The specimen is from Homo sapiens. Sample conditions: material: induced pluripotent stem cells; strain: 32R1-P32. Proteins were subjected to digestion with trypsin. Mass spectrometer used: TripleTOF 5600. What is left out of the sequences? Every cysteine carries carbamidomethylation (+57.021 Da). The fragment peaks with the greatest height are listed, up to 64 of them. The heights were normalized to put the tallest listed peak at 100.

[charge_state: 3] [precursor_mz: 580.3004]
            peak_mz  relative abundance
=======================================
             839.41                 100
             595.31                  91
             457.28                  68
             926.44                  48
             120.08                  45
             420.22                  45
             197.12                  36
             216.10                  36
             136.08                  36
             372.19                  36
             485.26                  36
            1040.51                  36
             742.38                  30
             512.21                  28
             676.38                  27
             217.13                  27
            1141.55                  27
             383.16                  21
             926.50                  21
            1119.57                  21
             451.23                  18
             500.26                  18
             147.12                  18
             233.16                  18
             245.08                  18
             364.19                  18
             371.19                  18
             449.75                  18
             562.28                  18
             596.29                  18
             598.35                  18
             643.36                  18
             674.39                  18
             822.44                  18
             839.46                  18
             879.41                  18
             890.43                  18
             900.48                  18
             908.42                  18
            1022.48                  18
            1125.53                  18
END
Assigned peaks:
595.31  y5
742.38  y6
839.41  y7
420.22  y7 2+
1040.51  y9
1141.55  y10
372.19  b3
598.35  b5
900.48  b8
1022.48  y9-H2O
562.28  y10-H2O 2+
120.08  imm(F)
Candidate: (pyro)-QLFLITNSPFSFVDK
Certainty: 90%
Could also be: none
Calculated mass: 1737.8978 Da
From protein: 5'-nucleotidase domain-containing protein 2 (NT5DC2, Q9H857)
Residues: 263-277
Species: Homo sapiens
Residues the ladder does not order: Q1-F3, N7-S8, S11-K15